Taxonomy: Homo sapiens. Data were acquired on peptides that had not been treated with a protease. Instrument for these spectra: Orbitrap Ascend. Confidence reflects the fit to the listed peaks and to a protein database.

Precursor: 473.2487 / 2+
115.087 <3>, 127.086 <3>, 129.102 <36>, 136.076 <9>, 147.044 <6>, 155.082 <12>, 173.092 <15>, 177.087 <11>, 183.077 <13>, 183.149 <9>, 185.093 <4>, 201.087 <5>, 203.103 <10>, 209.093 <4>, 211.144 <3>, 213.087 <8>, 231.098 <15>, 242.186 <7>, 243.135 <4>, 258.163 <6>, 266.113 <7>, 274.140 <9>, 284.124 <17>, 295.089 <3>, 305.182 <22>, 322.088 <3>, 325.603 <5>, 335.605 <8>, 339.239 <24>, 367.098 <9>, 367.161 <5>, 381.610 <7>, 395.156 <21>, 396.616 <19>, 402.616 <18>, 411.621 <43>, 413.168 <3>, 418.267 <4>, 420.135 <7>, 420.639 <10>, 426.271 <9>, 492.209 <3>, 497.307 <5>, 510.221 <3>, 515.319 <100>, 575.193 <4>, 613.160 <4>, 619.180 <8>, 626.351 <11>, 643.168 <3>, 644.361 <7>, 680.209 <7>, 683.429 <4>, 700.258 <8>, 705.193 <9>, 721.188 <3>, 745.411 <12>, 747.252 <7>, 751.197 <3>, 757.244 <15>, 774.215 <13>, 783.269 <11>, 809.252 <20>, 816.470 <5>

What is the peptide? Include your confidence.
EATEPLKSA
Certainty: 0.99

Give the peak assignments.
m/z 515.319: y5
m/z 339.239: PLK internal
m/z 305.182: y3
m/z 284.124: b3-18
m/z 173.092: a2
m/z 183.077: b2-18
m/z 745.411: y7
m/z 626.351: y6-18
m/z 177.087: y2
m/z 426.271: PLKS internal
m/z 274.140: a3
m/z 644.361: y6
m/z 258.163: y5(2+)
m/z 201.087: b2
m/z 497.307: y5-18
m/z 418.267: y4
m/z 413.168: b4-18
m/z 510.221: b5-18

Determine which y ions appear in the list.
y2, y3, y4, y5, y6 and y7.